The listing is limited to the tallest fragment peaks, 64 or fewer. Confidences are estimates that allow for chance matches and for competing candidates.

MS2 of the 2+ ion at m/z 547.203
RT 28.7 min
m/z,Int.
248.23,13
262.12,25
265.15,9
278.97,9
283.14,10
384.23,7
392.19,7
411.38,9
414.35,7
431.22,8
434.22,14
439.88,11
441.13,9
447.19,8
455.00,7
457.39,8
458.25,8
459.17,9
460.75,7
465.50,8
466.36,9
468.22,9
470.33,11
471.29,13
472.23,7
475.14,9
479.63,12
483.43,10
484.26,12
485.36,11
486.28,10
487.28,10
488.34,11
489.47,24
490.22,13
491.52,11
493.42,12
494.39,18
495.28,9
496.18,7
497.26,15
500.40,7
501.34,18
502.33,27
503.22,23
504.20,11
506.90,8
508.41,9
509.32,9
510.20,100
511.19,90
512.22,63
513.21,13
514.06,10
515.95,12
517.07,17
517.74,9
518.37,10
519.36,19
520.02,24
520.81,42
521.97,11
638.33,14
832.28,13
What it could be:
- DPY(+79.97)GFGDSR (high)
Chemical formula: C44H61N12O19P; Cleavages seen: 3 of 8; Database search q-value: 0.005; Order not shown by the fragments: D1-Y3, G4-F5, G6-D7, S8-R9
Fragment assignments:
ion	m/z
y2	262.12
y4	434.22
y6	638.33
b7	832.28

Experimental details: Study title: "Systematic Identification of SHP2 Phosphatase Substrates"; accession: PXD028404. The specimen is from Homo sapiens. Recorded for this sample: strain: HEK293 SHP2 knockout; material: cells; genotype: wild-type SHP2; treatment: EGF; extract: global, PT66 phosphotyrosine antibody and PolyMAC enrichment. Digestion protease: trypsin. Instrument: LTQ Orbitrap Velos (fragmentation by CID). The fragment scans are low resolution (about ±0.5 m/z).